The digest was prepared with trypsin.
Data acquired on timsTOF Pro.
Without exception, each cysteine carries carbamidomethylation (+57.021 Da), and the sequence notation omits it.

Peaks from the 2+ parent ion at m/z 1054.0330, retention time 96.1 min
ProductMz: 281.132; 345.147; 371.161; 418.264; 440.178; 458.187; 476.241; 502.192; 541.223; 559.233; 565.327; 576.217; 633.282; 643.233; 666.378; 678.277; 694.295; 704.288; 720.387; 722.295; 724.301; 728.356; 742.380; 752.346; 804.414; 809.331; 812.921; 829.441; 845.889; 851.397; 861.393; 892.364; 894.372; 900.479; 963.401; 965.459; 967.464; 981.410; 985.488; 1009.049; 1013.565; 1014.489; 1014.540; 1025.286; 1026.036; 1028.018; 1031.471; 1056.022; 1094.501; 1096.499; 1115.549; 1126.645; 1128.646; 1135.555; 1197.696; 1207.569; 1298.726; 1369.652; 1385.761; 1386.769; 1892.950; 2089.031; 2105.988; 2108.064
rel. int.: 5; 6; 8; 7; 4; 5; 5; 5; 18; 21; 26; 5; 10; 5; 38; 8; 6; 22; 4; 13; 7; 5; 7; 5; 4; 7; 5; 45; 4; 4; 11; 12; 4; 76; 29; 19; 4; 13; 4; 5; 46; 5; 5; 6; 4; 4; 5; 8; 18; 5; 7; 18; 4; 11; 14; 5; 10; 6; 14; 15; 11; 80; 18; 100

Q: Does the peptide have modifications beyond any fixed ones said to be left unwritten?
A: None.

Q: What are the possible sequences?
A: DVENTYSTALLAYTFSLAK
Reliability: firm
Competing matches: none in contention

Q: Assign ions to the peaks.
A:
m/z 418.264: y4+
m/z 440.178: b4-H2O+
m/z 458.187: b4+
m/z 541.223: b5-H2O+
m/z 559.233: b5+
m/z 565.327: y5+
m/z 666.378: y6+
m/z 704.288: b6-H2O+
m/z 722.295: b6+
m/z 809.331: b7+
m/z 829.441: y7+
m/z 892.364: b8-H2O+
m/z 900.479: y8+
m/z 963.401: b9-H2O+
m/z 981.410: b9+
m/z 1013.565: y9+
m/z 1094.501: b10+
m/z 1126.645: y10+
m/z 1207.569: b11+
m/z 1298.726: y12+
m/z 1385.761: y13+
m/z 1386.769: y13+ 13C
m/z 1892.950: y17+

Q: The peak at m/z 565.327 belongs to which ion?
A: m/z 565.327 is y5+: the last 5 residues (FSLAK), charge 1+.

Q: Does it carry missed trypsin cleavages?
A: No.

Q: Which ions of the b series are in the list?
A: b4, b5, b6, b7, b9, b10 and b11.

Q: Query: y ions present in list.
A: y4, y5, y6, y7, y8, y9, y10, y12, y13 and y17.